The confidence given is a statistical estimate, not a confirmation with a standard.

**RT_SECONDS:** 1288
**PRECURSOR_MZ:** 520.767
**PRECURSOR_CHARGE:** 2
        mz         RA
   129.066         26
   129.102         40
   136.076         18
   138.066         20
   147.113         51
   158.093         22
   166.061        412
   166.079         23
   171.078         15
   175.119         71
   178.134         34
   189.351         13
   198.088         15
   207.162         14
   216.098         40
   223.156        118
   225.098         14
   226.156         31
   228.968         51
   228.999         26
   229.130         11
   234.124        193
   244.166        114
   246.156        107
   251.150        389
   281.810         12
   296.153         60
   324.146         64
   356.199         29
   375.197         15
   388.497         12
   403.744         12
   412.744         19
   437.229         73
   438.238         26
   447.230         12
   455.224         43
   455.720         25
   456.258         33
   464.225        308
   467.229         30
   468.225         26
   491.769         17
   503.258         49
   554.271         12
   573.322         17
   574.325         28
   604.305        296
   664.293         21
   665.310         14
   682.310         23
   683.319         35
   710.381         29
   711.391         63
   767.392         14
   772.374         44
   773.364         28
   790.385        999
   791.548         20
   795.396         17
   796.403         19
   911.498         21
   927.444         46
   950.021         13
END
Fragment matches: y1 = 175.119 | y2 = 246.156 | y3 = 375.197 | y4 = 503.258 | y5 = 604.305 | y6 = 790.385 | y7 = 927.444 | y7++ = 464.225 | b2 = 251.150 | b3 = 437.229 | y1-NH3 = 158.093 | y2-NH3 = 229.130 | y6-H2O = 772.374 | y6-NH3 = 773.364 | y7-H2O++ = 455.224 | a2 = 223.156 | internal-HW-CO = 296.153 | internal-HW = 324.146
Candidate peptides:
1. IHWTQEAR (0.99)
PTMs: none
Elemental formula: C46H69N15O13
Calculated monoisotopic mass: 1039.5199 Da
Matched intensity: 61%
Bonds covered: 7 of 7
Precursor neutral mass: 1039.519 Da
Order taken from the database: none

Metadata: Protease: trypsin. MS/MS on Orbitrap Exploris 480, fragmentation by HCD.